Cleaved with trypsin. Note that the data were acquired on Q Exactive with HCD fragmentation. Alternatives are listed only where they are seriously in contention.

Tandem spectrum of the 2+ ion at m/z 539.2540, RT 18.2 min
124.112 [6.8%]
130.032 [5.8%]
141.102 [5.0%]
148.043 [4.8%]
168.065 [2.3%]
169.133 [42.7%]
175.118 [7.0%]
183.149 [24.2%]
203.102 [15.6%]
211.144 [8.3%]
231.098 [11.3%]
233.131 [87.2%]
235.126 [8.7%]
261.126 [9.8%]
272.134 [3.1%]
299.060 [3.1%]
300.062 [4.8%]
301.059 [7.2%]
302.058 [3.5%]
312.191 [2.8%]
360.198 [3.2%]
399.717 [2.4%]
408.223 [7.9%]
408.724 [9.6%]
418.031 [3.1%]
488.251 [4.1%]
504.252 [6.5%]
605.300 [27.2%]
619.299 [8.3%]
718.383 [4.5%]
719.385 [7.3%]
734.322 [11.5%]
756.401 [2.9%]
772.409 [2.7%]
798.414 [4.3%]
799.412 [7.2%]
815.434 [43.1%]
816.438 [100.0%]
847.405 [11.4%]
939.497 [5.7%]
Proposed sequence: TELDMQAGGR (high, 90%)
Modifications: none
Bonds covered: 6 of 9
Measured neutral mass: 1076.493 Da
Order not fixed by the main ion series: T1-E2, A7-G9
Peak annotations: a2 at 203.102 | y7 at 734.322 | y8 at 847.405 | b2 at 231.098 | y6 at 619.299 | y1 at 175.118 | y5 at 488.251 | y4 at 360.198 | y3-NH3 at 272.134